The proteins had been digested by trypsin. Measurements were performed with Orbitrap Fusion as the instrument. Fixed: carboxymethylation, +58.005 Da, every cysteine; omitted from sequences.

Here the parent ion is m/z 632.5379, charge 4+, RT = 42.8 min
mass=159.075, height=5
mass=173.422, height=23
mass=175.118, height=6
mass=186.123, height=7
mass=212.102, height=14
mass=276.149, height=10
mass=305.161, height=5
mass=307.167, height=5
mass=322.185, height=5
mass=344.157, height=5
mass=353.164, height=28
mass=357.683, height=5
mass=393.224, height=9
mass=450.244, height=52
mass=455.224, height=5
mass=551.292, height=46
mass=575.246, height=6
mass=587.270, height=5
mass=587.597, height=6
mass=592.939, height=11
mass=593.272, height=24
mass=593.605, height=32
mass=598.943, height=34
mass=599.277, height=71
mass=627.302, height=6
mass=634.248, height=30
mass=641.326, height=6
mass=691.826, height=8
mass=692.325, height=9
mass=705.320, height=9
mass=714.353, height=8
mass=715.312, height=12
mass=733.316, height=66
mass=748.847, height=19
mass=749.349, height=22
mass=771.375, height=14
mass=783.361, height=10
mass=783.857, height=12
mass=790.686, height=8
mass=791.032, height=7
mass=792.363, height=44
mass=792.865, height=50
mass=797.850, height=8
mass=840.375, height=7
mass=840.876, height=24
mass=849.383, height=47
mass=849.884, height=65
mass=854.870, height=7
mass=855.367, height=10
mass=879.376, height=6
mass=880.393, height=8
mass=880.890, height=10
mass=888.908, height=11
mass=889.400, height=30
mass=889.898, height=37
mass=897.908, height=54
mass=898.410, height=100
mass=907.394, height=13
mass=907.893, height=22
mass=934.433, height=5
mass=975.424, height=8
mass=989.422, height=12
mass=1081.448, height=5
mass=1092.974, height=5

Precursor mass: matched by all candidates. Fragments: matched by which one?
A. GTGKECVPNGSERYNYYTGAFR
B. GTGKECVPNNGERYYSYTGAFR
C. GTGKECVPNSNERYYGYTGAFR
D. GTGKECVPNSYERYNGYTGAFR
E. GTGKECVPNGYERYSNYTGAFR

The answer is C. Matched b and y ions stand at 16 for A, 16 for B, 21 for C, 18 for D and 17 for E.

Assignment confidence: 0.99
Interpreted peaks: 159.075 = b2; 175.118 = y1; 186.123 = int GK; 212.102 = int PN; 276.149 = y5^2+; 305.161 = y2-NH3; 322.185 = y2; 357.683 = y6^2+; 393.224 = y3; 450.244 = y4; 455.224 = b5-H2O; 551.292 = y5; 598.943 = y15^3+; 599.277 = y15^3+ isotope; 627.302 = y10^2+; 634.248 = b6; 691.826 = y11^2+; 692.325 = y11^2+ isotope; 705.320 = a7; 714.353 = y6; 715.312 = b7-H2O; 733.316 = b7; 748.847 = y12^2+; 749.349 = y12^2+ isotope; 771.375 = y7; 783.361 = y13-H2O^2+; 783.857 = y13-NH3^2+; 792.363 = y13^2+; 792.865 = y13^2+ isotope; 840.375 = y14-H2O^2+; 840.876 = y14-NH3^2+; 849.383 = y14^2+; 849.884 = y14^2+ isotope; 888.908 = y15-H2O^2+; 889.400 = y15-NH3^2+; 889.898 = y15-NH3^2+ isotope; 897.908 = y15^2+; 898.410 = y15^2+ isotope; 907.394 = b16^2+; 907.893 = b16^2+ isotope; 934.433 = y8